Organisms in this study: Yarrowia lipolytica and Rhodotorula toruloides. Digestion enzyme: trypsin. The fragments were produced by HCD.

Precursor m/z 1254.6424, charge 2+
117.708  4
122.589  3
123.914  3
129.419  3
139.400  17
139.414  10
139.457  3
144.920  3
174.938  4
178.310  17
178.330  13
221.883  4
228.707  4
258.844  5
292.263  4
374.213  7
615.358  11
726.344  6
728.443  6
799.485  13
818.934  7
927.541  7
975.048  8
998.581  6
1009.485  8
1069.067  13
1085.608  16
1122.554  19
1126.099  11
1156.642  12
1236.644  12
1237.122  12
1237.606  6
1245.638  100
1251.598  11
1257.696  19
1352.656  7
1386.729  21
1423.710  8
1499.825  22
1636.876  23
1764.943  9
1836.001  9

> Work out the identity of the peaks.
374.213 = y3+ +QAR, 615.358 = y5+ +QL, 728.443 = y6+ +I, 799.485 = y7+ +A, 927.541 = y8+ +Q, 998.581 = y9+ +A, 1085.608 = y10+ +S, 1156.642 = y11+ +A, 1257.696 = y12+ +T, 1386.729 = y13+ +E, 1499.825 = y14+ +L, 1636.876 = y15+ +H, 818.934 = y15++, 1764.943 = y16+ +Q, 1836.001 = y17+ +A, 975.048 = y18++ +L, 1069.067 = y20++ +ST, 1126.099 = y21++ +N, 1009.485 = b9+, 1122.554 = b10+ +L, 1251.598 = b11+ +E, 1352.656 = b12+ +T, 726.344 = b7-H2O+, 1245.638 = prec-H2O++

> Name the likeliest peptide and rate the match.
EQNSTLAQHLETASAQAIQLQAR
How sure: 99%
Also possible: none close

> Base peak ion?
m/z 1245.638 is due to prec-H2O++, that is, the whole peptide after loss of water.

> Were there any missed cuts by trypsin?
No site was missed.